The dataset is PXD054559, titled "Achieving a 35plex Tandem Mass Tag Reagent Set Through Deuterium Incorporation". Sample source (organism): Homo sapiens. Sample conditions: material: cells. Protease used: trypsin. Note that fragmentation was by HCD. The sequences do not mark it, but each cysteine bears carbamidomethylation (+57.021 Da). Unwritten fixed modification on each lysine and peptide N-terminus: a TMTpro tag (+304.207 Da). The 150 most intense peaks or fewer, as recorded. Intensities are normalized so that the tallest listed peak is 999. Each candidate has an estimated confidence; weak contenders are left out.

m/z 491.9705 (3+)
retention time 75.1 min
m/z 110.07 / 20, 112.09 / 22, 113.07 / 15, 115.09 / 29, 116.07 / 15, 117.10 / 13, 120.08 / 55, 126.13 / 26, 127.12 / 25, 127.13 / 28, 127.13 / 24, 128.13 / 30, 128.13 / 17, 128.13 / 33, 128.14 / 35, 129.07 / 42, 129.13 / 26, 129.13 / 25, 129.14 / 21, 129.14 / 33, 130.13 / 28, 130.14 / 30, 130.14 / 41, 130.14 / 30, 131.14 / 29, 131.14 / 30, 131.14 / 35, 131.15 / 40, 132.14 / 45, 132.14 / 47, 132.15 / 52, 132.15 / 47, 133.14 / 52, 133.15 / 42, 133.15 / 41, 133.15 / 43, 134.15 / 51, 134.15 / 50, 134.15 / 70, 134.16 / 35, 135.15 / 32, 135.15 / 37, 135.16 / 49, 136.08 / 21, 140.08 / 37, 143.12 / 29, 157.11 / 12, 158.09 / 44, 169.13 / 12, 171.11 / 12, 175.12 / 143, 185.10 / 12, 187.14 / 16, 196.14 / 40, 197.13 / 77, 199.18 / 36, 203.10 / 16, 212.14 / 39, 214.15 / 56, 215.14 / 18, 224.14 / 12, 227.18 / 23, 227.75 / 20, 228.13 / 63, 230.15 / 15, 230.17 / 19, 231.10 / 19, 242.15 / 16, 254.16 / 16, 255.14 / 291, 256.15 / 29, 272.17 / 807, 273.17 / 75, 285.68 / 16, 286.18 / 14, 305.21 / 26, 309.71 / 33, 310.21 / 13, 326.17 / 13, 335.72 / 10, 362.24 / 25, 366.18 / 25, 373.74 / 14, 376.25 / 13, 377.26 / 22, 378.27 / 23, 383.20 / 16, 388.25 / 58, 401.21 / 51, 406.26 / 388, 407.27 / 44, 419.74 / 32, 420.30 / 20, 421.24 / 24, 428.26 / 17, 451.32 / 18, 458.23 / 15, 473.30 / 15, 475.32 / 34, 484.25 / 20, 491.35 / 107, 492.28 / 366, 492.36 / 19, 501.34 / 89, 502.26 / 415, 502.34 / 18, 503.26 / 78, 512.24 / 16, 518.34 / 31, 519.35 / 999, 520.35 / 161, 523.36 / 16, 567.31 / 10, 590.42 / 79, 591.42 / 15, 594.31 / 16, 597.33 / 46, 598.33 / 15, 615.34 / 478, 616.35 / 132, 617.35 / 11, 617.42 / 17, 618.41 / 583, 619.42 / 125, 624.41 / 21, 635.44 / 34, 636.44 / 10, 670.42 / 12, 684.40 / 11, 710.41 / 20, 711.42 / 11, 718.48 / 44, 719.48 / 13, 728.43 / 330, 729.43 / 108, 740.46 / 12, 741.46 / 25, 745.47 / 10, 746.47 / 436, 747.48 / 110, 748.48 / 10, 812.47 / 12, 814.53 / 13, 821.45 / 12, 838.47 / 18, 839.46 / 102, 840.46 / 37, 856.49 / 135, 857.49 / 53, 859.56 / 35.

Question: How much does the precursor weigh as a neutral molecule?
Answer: Take the m/z, subtract 1.00728, multiply what remains by 3, and you get 1472.890 Da.

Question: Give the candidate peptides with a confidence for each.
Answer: TLVQILTEPR
Assignment confidence: 99%
Also possible: none

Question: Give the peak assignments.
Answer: 112.09 -> imm R-NH3 | 126.13 -> reporter | 127.12 -> reporter | 127.13 -> reporter | 127.13 -> reporter | 128.13 -> reporter | 128.13 -> reporter | 128.13 -> reporter | 128.14 -> reporter | 129.13 -> reporter | 129.13 -> reporter | 129.14 -> reporter | 129.14 -> reporter | 130.13 -> reporter | 130.14 -> reporter | 130.14 -> reporter | 130.14 -> reporter | 131.14 -> reporter | 131.14 -> reporter | 131.14 -> reporter | 131.15 -> reporter | 132.14 -> reporter | 132.14 -> reporter | 132.15 -> reporter | 132.15 -> reporter | 133.14 -> reporter | 133.15 -> reporter | 133.15 -> reporter | 133.15 -> reporter | 134.15 -> reporter | 134.15 -> reporter | 134.15 -> reporter | 134.16 -> reporter | 135.15 -> reporter | 135.15 -> reporter | 135.16 -> reporter | 157.11 -> y1-H2O | 158.09 -> y1-NH3 | 175.12 -> y1 | 187.14 -> int(LT-CO) | 197.13 -> int(LT-H2O) | 199.18 -> int(IL-CO) | 203.10 -> int(TE-CO) | 214.15 -> int(QI-CO) | 215.14 -> int(LT) | 227.18 -> int(IL) | 228.13 -> int(VQ) | 231.10 -> int(TE) | 242.15 -> int(QI) | 254.16 -> y2-H2O | 255.14 -> y2-NH3 | 256.15 -> y2-NH3 13C | 272.17 -> y2 | 273.17 -> y2 13C | 305.21 -> tag ion | 378.27 -> a1 | 383.20 -> y3-H2O | 401.21 -> y3 | 406.26 -> b1 | 407.27 -> b1 13C | 419.74 -> y7-H2O^2+ | 484.25 -> y4-H2O | 501.34 -> b2-H2O | 502.26 -> y4 | 502.34 -> b2-H2O 13C | 503.26 -> y4 13C | 519.35 -> b2 | 520.35 -> b2 13C | 590.42 -> a3 | 591.42 -> a3 13C | 597.33 -> y5-H2O | 615.34 -> y5 | 616.35 -> y5 13C | 617.35 -> y5 13C2 | 618.41 -> b3 | 619.42 -> b3 13C | 710.41 -> y6-H2O | 711.42 -> y6-H2O 13C | 718.48 -> a4 | 719.48 -> a4 13C | 728.43 -> y6 | 729.43 -> y6 13C | 746.47 -> b4 | 747.48 -> b4 13C | 748.48 -> b4 13C2 | 838.47 -> y7-H2O | 839.46 -> y7-NH3 | 840.46 -> y7-NH3 13C | 856.49 -> y7 | 857.49 -> y7 13C | 859.56 -> b5

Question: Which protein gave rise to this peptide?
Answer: ATP-dependent clpX-like chaperone, mitochondrial (CLPX, O76031), residues 513 to 522.

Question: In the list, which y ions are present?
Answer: y1, y2, y3, y4, y5, y6 and y7.